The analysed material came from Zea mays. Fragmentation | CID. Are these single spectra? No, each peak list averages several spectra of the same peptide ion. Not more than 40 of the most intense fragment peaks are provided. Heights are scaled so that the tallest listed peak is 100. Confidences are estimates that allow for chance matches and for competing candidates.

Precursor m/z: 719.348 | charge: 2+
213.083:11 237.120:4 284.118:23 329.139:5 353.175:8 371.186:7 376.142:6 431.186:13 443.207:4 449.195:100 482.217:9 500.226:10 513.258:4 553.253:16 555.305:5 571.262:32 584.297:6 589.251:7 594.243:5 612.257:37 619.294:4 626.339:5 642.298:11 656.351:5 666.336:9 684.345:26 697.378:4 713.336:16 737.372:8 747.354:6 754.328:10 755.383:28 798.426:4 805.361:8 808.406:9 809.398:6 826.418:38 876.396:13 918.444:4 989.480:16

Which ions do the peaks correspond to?
237.120 is y2 +AF, 449.195 is y4 +PD, 612.257 is y5 +Y, 754.328 is y7 +AA, 371.186 is b3 +ELQ, 500.226 is b4 +E, 571.262 is b5 +A, 684.345 is b6 +I, 755.383 is b7 +A, 826.418 is b8 +A, 989.480 is b9 +Y, 431.186 is y4-H2O, 594.243 is y5-H2O, 353.175 is b3-H2O, 482.217 is b4-H2O, 553.253 is b5-H2O, 666.336 is b6-H2O, 737.372 is b7-H2O, 808.406 is b8-H2O, 809.398 is b8-NH3, 656.351 is a6, 798.426 is a8, 213.083 is internal PD, 284.118 is internal PDA, 329.139 is internal QEA, 376.142 is internal YPD

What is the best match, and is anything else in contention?
* ELQEAIAAYPDAF (prob. 99%)

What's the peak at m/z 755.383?
Ion: b7. m/z: 755.383. Corresponds to the first 7 residues (ELQEAIA), charge 1+.

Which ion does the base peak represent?
m/z 449.195 represents y4, namely the last 4 residues (PDAF), charge 1+.